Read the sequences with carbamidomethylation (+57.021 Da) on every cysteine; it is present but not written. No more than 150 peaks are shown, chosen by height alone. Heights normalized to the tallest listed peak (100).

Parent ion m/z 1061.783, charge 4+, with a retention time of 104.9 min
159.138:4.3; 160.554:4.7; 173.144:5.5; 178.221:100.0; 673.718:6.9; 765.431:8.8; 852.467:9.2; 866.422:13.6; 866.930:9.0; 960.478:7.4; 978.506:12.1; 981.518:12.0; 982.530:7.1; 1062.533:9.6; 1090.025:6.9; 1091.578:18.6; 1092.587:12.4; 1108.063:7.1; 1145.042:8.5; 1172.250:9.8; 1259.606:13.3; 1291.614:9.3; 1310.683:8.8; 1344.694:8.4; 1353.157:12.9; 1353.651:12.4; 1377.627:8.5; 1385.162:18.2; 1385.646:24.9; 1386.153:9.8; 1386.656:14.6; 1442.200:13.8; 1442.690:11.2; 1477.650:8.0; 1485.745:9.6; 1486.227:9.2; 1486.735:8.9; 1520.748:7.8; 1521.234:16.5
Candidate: KYSVWIGGSILASLSTFQQM[Oxidation]WISKQEYDESGPSIVHR
Reliability: very likely, 90%
Mods: oxidation on M20; Chemical formula: C192H291N49O58S; Matched intensity: 35%; Backbone bonds with an ion: 9 of 36; Precursor neutral mass: 4243.103 Da
Fragment matches:
765.431,y7+
852.467,y8+
981.518,y9+
1259.606,y11+
866.422,y15++
1385.162,y23++
1520.748,y26++
978.506,b9+
1091.578,b10+
1145.042,y19-NH3++
1353.157,y23-CH4SO++
960.478,b9-H2O+
866.930,y15++ isotope
1092.587,b10+ isotope
1353.651,y23-CH4SO++ isotope

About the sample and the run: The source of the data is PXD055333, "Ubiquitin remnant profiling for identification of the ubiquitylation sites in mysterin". Origin (species): Homo sapiens. Sample details: strain: HEK293T; material: cells; genotype: mysterin RING finger and RZ finger mutant (H4014N/H4509A) overexpression; extract: K-ε-GG ubiquitin remnant peptide enrichment. The protease used was trypsin. Instrument: Orbitrap Fusion Lumos (fragmentation by HCD).